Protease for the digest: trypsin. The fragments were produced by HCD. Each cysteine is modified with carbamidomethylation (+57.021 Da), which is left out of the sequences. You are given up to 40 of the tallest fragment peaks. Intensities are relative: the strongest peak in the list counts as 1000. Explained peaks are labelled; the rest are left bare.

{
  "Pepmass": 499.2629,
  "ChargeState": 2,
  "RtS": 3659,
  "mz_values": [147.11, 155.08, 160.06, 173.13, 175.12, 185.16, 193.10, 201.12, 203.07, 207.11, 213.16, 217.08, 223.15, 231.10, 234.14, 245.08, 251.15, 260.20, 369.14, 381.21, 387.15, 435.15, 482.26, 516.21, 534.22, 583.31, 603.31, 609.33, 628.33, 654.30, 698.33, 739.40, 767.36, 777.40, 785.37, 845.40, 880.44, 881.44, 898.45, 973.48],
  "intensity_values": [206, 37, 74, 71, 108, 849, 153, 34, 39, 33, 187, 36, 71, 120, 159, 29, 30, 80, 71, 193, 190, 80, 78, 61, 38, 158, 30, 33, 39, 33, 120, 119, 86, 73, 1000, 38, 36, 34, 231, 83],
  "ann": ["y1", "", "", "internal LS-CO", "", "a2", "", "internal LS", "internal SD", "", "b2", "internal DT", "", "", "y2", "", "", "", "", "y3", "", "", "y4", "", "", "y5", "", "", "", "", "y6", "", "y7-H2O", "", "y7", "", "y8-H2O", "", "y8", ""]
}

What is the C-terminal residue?
Lysine, i.e. K.

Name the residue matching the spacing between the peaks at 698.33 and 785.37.
Between the peaks lies a gap of 87.04, matching serine (S), for which the residue mass is 87.03.

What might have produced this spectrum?
VLSDTTFSK (almost certain)